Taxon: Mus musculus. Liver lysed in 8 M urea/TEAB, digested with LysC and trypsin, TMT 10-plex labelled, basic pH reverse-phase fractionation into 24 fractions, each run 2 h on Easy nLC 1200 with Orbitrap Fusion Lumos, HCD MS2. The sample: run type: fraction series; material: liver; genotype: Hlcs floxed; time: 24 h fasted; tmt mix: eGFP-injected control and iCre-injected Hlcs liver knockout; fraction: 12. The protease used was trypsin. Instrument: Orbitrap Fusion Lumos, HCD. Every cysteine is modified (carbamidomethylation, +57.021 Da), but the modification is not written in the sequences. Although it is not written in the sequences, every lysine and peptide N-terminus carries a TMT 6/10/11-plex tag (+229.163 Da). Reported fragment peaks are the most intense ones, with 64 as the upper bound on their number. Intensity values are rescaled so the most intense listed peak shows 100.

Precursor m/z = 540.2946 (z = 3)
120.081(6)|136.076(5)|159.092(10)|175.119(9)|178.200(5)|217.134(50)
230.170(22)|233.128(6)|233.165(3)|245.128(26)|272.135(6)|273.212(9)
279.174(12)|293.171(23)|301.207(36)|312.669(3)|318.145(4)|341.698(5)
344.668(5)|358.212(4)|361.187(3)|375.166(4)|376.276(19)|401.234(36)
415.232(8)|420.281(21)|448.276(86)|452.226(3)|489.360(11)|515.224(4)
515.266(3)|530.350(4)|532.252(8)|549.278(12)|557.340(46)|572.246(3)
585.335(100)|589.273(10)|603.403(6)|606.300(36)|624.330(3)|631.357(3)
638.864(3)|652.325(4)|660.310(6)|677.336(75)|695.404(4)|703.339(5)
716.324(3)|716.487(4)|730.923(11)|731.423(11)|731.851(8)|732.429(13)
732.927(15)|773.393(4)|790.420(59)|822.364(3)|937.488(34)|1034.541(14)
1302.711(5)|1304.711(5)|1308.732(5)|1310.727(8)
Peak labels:
mz,ion
120.081,immonium F
136.076,immonium Y
175.119,y1
217.134,PF-CO internal
230.170,whole tag
245.128,PF internal
272.135,y2-NH3
273.212,a1
293.171,b3++
301.207,b1
318.145,GPY internal
341.698,b4++
358.212,PFI internal
375.166,PYN internal
415.232,b5++
420.281,a2
448.276,b2
452.226,y3
532.252,y4-NH3
549.278,y4
557.340,a3
585.335,b3
589.273,y5-NH3
606.300,y5
660.310,y6-NH3
677.336,y6
773.393,y7-NH3
790.420,y7
937.488,y8
1034.541,y9
Top candidate: AFHPFIAGPYNR - 0.99
Modified residues: only the fixed ones
Formula: C75[13C]4H112N19[15N]O17
Monoisotopic mass: 1617.8619 Da
Mass error: +0.1 ppm
Matched intensity: 75%
Observed mass: 1617.862 Da